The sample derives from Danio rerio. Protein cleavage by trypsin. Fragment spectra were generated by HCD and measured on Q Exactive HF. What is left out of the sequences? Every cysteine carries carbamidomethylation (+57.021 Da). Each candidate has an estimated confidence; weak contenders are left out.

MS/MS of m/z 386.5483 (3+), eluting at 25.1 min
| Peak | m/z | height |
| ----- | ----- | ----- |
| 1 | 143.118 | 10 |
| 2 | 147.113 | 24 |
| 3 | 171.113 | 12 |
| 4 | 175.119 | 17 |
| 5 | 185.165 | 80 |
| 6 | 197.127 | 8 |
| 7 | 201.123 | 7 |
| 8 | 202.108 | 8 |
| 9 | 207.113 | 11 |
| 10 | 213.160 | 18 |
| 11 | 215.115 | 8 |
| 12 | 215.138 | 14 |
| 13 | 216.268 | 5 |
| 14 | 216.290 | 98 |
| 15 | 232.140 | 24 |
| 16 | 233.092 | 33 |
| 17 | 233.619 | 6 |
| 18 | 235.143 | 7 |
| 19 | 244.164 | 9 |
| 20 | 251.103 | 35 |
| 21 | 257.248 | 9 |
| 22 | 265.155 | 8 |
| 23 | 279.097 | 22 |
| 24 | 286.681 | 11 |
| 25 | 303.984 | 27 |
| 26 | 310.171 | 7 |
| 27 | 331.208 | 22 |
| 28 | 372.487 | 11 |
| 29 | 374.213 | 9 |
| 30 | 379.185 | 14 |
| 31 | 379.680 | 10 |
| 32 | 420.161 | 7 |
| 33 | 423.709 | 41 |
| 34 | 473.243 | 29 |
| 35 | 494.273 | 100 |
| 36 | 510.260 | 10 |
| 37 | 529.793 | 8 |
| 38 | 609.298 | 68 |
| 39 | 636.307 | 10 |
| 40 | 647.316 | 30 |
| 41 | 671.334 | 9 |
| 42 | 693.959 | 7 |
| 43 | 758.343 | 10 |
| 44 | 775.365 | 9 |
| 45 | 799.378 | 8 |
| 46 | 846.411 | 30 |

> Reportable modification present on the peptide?
None.

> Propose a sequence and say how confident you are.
{"VLVAQHEAYK": "almost certain, 99%"}

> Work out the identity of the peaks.
y1 (147.11), a2 (185.17), b2 (213.16), y2 (310.17), y6-18^2 (379.19), y6-17^2 (379.68), y7^2 (423.71), y8^2 (473.24), y4 (510.26), y9^2 (529.79), y5 (647.32), y6-17 (758.34), y6 (775.37), y7 (846.41)